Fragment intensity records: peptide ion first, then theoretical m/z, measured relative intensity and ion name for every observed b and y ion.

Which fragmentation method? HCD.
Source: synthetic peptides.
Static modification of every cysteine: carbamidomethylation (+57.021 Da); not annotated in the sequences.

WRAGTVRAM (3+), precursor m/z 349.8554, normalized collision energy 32
150.058 20 y1+
377.197 43 y3+
431.240 100 y8++
471.246 16 b4+
476.265 54 y4+
577.313 20 y5+
634.334 16 y6+
705.371 19 y7+

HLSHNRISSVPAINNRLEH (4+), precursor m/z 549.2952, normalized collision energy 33
156.077 100 y1+
251.150 42 b2+
285.119 3 y2+
334.677 1 y5++
338.182 2 b3+
373.196 3 b6++
377.872 1 b10+++
391.699 9 y6++
398.203 1 y3+
429.738 1 b7++
448.241 11 y7++
473.254 5 b8++
516.770 16 b9++
532.286 36 y9++
554.305 2 y4+
566.305 34 b10++
573.980 1 y15+++
581.820 3 y10++
599.659 5 b16+++
614.831 5 b11++
619.666 3 y16+++
625.336 1 y11++
637.354 4 b17+++
648.677 17 y17+++
650.349 19 b12++
668.347 8 y5+
680.368 19 b18+++
686.371 8 y18+++
706.891 1 b13++
782.390 23 y6+
895.474 19 y7+
928.996 1 y16++
966.512 6 y8+
1063.564 14 y9+
1131.602 3 b10+
1162.633 1 y10+

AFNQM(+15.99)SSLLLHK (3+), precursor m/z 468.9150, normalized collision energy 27
147.113 13 y1+
219.113 34 b2+
255.674 3 y4++
284.172 31 y2+
312.216 2 y5++
333.156 4 b3+
355.732 1 y6++
397.256 24 y3+
399.248 5 y7++
461.214 4 b4+
472.765 7 y8++
510.340 27 y4+
536.795 16 y9++
593.816 100 y10++
608.250 4 b5+
623.424 21 y5+
667.350 23 y11++
695.282 2 b6+
710.456 14 y6+
782.314 2 b7+
797.488 25 y7+
895.398 1 b8+
944.523 21 y8+

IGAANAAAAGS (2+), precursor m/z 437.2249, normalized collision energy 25
106.050 42 y1+
163.071 57 y2+
171.113 100 b2+
234.108 14 y3+
242.150 43 b3+
305.146 6 y4+
313.187 5 b4+
376.183 4 y5+
498.267 11 b6+
569.304 22 b7+
640.341 47 b8+
711.378 9 b9+
768.400 5 b10+

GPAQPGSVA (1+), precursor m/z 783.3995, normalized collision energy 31
155.081 13 b2+
189.123 1 y2+
226.119 17 b3+
276.155 2 y3+
333.177 2 y4+
354.177 22 b4+
430.230 100 y5+
451.230 3 b5+
508.251 3 b6+
558.288 2 y6+
595.283 5 b7+
694.352 6 b8+
726.378 1 y8+

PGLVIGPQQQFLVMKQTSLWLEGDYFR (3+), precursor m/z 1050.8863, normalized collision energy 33
155.081 53 b2+
175.119 11 y1+
268.166 100 b3+
322.187 3 y2+
367.234 62 b4+
480.318 14 b5+
485.251 30 y3+
537.340 4 b6+
600.278 2 y4+
657.299 22 y5+
762.451 2 b8+
786.342 15 y6+
821.915 2 y13++
887.435 1 y14++
890.509 1 b9+
899.426 17 y7+
1018.568 4 b10+
1033.577 1 b19++
1085.505 22 y8+
1131.075 1 y18++
1165.636 3 b11+
1195.104 1 y19++
1198.589 7 y9+
1278.720 2 b12+
1285.621 16 y10+
1307.660 4 y21++
1336.171 8 y22++
1377.789 2 b13+
1386.669 17 y11+
1392.713 2 y23++
1514.727 16 y12+
1642.822 10 y13+
1773.863 13 y14+
1872.931 5 y15+

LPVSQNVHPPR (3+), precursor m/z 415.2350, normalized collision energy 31
175.119 14 y1+
185.116 2 y3++
211.144 5 b2+
253.645 6 y4++
272.172 7 y2+
303.180 1 y5++
360.201 4 y6++
369.224 100 y3+
424.230 4 y7++
467.746 47 y8++
506.283 32 y4+
517.281 23 y9++
565.807 6 y10++
605.352 8 y5+
639.346 1 b6+
719.395 16 y6+
847.453 5 y7+
934.485 17 y8+
1033.554 2 y9+

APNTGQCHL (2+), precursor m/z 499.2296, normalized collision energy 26
132.102 1 y1+
169.097 9 b2+
269.161 4 y2+
283.140 3 b3+
358.163 1 y6++
384.188 5 b4+
415.185 3 y7++
429.191 4 y3+
433.682 9 b8++
441.209 1 b5+
463.711 100 y8++
557.250 2 y4+
569.268 1 b6+
614.271 19 y5+
715.319 18 y6+
729.298 2 b7+
829.362 34 y7+
866.357 1 b8+
926.415 3 y8+

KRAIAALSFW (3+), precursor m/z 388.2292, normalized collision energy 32
205.097 100 y1+
406.261 13 b8++
469.325 11 b4+
540.362 14 b5+
611.399 49 b6+
724.483 23 b7+
811.515 36 b8+

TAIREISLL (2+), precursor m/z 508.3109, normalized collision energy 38
132.102 56 y1+
173.092 16 b2+
245.186 19 y2+
442.277 15 b4+
571.320 29 b5+
684.404 23 b6+
730.446 8 y6+
771.436 100 b7+
843.530 24 y7+
884.520 23 b8+
914.567 4 y8+

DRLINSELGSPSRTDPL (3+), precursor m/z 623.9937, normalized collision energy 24
132.102 9 y1+
229.155 58 y2+
344.182 2 y3+
350.193 4 b6++
385.219 2 b3+
393.211 62 y7++
414.714 16 b7++
436.727 16 y8++
445.229 3 y4+
465.238 7 y9++
471.256 14 b8++
498.303 10 b4+
499.767 20 b9++
521.780 10 y10++
543.283 15 b10++
591.809 2 b11++
601.330 5 y5+
612.346 22 b5+
688.362 8 y6+
699.378 14 b6+
713.376 2 b13++
763.900 5 b14++
785.415 100 y7+
821.413 84 b15++
828.421 94 b7+
869.940 7 b16++
872.447 21 y8+
929.469 65 y9+
941.505 18 b8+
998.527 20 b9+
1042.553 10 y10+
1085.559 12 b10+